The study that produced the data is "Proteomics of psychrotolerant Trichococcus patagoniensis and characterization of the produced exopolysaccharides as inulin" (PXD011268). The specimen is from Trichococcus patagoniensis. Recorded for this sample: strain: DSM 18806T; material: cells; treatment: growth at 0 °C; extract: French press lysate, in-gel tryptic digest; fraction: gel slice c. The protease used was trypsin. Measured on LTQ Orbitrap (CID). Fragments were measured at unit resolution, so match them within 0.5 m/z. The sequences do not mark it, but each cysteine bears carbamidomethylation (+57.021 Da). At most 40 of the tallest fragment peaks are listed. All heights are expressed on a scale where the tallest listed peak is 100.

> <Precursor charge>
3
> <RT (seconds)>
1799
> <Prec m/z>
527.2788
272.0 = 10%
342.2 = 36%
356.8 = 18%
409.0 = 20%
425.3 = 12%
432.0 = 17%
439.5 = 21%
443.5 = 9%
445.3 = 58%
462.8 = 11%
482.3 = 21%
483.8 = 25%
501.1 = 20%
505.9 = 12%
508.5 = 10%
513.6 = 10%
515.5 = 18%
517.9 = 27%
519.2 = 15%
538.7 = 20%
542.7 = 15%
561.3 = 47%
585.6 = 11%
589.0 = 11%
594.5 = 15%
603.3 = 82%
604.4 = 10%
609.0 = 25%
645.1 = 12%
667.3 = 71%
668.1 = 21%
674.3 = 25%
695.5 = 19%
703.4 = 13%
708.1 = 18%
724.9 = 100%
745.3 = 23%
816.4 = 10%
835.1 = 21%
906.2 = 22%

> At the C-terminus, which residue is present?
It is arginine (R).

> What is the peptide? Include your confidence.
MDKELFAAIEKER [99%]

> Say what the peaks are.
y7++ or b7-H2O++ 409.0, y3+ 432.0, y11+++ 445.3, y8++ 482.3, y9++ 538.7, y4+ 561.3, y10++ 603.3, y11++ 667.3, y5+ 674.3, b12++ 703.4, y12++ 724.9, y6+ 745.3, y7+ 816.4, b7+ 835.1, b8+ 906.2

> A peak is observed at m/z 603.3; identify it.
Peak m/z 603.3 -> y10++: the last 10 residues (ELFAAIEKER), charge 2+.

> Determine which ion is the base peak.
It is y12++ at m/z 724.9: the last 12 residues (DKELFAAIEKER), charge 2+.

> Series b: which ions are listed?
b7, b8 and b12.

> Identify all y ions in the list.
y3, y4, y5, y6, y7, y8, y9, y10, y11 and y12.